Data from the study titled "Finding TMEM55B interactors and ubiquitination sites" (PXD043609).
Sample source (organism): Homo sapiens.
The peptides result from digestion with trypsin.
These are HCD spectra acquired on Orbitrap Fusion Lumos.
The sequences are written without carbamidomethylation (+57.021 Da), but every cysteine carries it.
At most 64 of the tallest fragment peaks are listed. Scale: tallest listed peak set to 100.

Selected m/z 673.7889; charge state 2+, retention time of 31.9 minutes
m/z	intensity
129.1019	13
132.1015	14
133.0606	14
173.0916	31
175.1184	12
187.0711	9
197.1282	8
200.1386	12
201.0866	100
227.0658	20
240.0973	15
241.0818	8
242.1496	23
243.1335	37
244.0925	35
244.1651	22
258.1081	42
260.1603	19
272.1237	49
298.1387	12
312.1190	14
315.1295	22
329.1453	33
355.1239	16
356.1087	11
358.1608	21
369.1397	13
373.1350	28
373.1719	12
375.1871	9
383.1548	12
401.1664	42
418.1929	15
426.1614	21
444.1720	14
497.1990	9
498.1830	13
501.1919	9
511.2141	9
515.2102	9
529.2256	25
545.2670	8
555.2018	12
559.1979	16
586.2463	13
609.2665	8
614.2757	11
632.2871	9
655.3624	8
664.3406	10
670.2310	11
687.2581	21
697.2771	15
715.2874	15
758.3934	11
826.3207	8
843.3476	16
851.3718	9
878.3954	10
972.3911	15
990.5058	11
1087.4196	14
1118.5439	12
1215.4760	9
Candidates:
#1 AEAEQGEQEDQL | firm, 99%
Modified residues: none
Chemical formula: C53H83N15O26
Theoretical neutral mass: 1345.5634 Da
Explained intensity: 67%
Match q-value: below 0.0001
Source protein: Coiled-coil domain-containing protein 8 (CCDC8, Q9H0W5)
Matched peaks:
129.1019	13	unassigned
132.1015	14	y1+
133.0606	14	unassigned
173.0916	31	a2+
175.1184	12	unassigned
187.0711	9	int. GE
197.1282	8	unassigned
200.1386	12	unassigned
201.0866	100	b2+
227.0658	20	unassigned
240.0973	15	int. EQ-H2O
241.0818	8	unassigned
242.1496	23	y2-H2O+
243.1335	37	y2-NH3+
244.0925	35	int. DQ
244.1651	22	unassigned
258.1081	42	int. EQ
260.1603	19	y2+
272.1237	49	b3+
298.1387	12	unassigned
312.1190	14	unassigned
315.1295	22	int. EQG
329.1453	33	int. AEQ
355.1239	16	int. QED-H2O
356.1087	11	unassigned
358.1608	21	y3-NH3+
369.1397	13	unassigned
373.1350	28	int. QED
373.1719	12	a4+
375.1871	9	y3+
383.1548	12	b4-H2O+
401.1664	42	b4+
418.1929	15	unassigned
426.1614	21	unassigned
444.1720	14	int. EQGE
497.1990	9	unassigned
498.1830	13	unassigned
501.1919	9	int. QEDQ
511.2141	9	b5-H2O+
515.2102	9	unassigned
529.2256	25	b5+
545.2670	8	unassigned
555.2018	12	unassigned
559.1979	16	unassigned
586.2463	13	b6+
609.2665	8	unassigned
614.2757	11	y5-H2O+
632.2871	9	y5+
655.3624	8	unassigned
664.3406	10	unassigned
670.2310	11	unassigned
687.2581	21	unassigned
697.2771	15	b7-H2O+
715.2874	15	b7+
758.3934	11	unassigned
826.3207	8	b8-NH3+
843.3476	16	b8+
851.3718	9	unassigned
878.3954	10	unassigned
972.3911	15	b9+
990.5058	11	unassigned
1087.4196	14	b10+
1118.5439	12	unassigned
1215.4760	9	b11+